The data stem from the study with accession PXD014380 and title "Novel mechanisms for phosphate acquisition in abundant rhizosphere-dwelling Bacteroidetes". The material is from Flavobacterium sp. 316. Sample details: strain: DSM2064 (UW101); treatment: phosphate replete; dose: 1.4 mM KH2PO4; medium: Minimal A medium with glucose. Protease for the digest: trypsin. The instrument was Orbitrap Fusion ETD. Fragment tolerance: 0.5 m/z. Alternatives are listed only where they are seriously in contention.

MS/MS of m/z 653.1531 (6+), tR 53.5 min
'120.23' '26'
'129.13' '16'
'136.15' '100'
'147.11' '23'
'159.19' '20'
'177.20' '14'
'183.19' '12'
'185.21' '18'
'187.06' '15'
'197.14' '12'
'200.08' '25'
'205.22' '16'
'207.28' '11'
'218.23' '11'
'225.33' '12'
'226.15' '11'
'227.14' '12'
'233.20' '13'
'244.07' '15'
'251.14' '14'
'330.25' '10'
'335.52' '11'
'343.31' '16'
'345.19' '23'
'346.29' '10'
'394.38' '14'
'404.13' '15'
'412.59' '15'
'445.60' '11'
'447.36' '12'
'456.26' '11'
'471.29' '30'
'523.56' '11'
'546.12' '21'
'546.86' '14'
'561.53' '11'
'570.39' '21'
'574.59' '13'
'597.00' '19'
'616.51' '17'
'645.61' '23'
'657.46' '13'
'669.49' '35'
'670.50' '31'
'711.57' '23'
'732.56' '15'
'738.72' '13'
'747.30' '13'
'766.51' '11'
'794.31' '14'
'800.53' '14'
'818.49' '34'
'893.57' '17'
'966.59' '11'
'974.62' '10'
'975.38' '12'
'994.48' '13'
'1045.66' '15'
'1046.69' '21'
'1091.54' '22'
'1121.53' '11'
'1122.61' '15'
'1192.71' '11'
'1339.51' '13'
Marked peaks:
136.15,immonium Y
471.29,b3+
345.19,y3+
147.11,y1+
1091.54,y10+
570.39,y5+
159.19,immonium W
129.13,y1-H2O+
794.31,y7+
994.48,y9+
657.46,y6+
456.26,y4-NH3+
Possible sequences:
1. FWHLPGINIDNLAYGFAYDDVADQSPSLHSPQPTK: 85%
2. other: 15%
Modified residues: none
Bonds covered: 8 of 34
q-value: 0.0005